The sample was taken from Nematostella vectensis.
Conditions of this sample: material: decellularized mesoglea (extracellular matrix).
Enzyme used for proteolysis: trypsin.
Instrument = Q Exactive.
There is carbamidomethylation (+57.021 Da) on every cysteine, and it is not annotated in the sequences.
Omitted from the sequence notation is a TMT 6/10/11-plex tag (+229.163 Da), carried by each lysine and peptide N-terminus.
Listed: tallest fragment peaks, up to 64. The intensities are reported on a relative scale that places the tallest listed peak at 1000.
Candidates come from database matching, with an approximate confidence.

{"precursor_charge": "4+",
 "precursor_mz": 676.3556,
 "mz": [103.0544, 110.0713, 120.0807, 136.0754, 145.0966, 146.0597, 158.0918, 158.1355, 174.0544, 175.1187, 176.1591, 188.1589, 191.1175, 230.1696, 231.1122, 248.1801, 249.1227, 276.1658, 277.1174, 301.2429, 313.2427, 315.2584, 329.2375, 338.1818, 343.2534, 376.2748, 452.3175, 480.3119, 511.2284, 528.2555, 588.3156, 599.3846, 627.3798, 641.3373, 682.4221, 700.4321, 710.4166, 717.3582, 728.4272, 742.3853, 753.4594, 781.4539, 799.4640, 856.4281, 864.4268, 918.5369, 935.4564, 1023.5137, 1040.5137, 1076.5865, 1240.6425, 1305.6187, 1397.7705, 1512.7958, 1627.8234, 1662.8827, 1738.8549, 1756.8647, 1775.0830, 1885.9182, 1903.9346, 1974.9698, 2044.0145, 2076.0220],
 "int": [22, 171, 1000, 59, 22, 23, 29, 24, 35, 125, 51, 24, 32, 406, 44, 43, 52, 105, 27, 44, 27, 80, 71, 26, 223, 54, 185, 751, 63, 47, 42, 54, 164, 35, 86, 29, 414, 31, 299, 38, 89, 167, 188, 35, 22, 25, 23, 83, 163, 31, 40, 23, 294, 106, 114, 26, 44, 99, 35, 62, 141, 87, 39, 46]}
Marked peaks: F immonium 120.0807, b2 480.3119, b4-H2O 710.4166, whole tag 230.1696, b4 728.4272, y9 1397.7705, b1 343.2534, b5 799.4640, a2 452.3175, H immonium 110.0713, b5-H2O 781.4539, b3 627.3798, y8 1040.5137, y13 1903.9346, y1 175.1187, y11 1627.8234, y10 1512.7958, y12 1756.8647, y14 1974.9698, a1 315.2584, y3-NH3 511.2284, y13-H2O 1885.9182, Y immonium 136.0754, a3 599.3846, FT internal 249.1227, y3 528.2555, y15 2076.0220, FT-H2O internal 231.1122, y12-H2O 1738.8549, DDK internal 588.3156, y5 742.3853, y4 641.3373, y6 856.4281, EDDK internal 717.3582, a4 700.4321, y1-NH3 158.0918, FE internal 277.1174, y2 338.1818, b10 1662.8827, b9 1305.6187
Proposed peptide: IHFTAFEDDKPSNTIW[Trp->Kynurenin]YR
Certainty: 90%
PTMs: oxidation to kynurenine on W16
Cleavages seen: 16 of 17
Taxon: Nematostella vectensis
Neutral mass: 2701.393 Da